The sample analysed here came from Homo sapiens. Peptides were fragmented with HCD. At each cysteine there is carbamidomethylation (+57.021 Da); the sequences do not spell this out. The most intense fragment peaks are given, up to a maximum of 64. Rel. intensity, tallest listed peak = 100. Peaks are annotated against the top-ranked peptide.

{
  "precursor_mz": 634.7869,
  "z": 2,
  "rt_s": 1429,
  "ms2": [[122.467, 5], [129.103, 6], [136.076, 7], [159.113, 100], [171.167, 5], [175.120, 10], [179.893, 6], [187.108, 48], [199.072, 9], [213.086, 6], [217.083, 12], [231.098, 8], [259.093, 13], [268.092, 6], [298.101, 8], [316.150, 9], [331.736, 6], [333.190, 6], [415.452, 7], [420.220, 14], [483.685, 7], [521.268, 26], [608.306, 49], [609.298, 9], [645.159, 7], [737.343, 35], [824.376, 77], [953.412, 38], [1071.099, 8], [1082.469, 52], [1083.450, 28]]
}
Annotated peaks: 175.120 [y1 +R], 333.190 [y3 +SA], 420.220 [y4 +S], 521.268 [y5 +T], 608.306 [y6 +S], 737.343 [y7 +E], 824.376 [y8 +S], 953.412 [y9 +E], 1082.469 [y10 +E], 187.108 [b2 +SV], 316.150 [b3 +E], 159.113 [a2], 199.072 [int(ES-18)], 217.083 [int(ES)], 231.098 [int(EE-28)], 259.093 [int(EE)]
Proposed peptide: SVEESESTSSAR [99%]
Modified residues: none | Molecular formula: C48H81N15O25 | Calculated mass: 1267.5528 Da | Mass error: +5.1 ppm | Share of listed intensity explained: 81% | Backbone bonds with an ion: 9 of 11 | From protein: Lipopolysaccharide-responsive and beige-like anchor protein (LRBA, P50851) | Measured neutral mass: 1267.559 Da | Residues whose order the peaks leave open: S1-V2, S10-A11